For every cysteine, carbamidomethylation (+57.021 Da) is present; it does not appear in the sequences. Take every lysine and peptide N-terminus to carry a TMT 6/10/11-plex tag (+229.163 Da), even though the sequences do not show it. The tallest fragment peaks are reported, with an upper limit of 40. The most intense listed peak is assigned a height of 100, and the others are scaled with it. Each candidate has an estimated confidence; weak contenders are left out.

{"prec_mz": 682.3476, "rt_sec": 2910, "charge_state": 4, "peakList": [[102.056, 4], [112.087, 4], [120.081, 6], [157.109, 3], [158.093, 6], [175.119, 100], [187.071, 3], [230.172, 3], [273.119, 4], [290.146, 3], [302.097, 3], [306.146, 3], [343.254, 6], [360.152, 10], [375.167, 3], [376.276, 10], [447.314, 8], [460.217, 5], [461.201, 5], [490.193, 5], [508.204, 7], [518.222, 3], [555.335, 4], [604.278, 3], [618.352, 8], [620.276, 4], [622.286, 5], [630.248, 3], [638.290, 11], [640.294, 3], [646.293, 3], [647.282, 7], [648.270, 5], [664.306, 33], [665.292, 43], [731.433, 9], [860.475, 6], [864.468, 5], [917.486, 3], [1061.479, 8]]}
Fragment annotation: immonium E = 102.056 | cleaved tag = 230.172 | y1 = 376.276 | y2 = 447.314 | b4 = 618.352 | b5 = 731.433 | b6 = 860.475 | y6 = 864.468
What it could be:
  SIMGLEGEDEGAISMLSDNTAK (90%)
Modifications: only the fixed ones
Formula: C108[13C]8H194N26[15N]2O42S2
Matched intensity: 15%
Observed mass: 2725.361 Da
Residues whose order the peaks leave open: S1-G4, G7-L16, S17-T20

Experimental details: Source organism: Rattus norvegicus. Digestion: trypsin. Spectra were acquired by HCD fragmentation; the instrument was Q Exactive HF.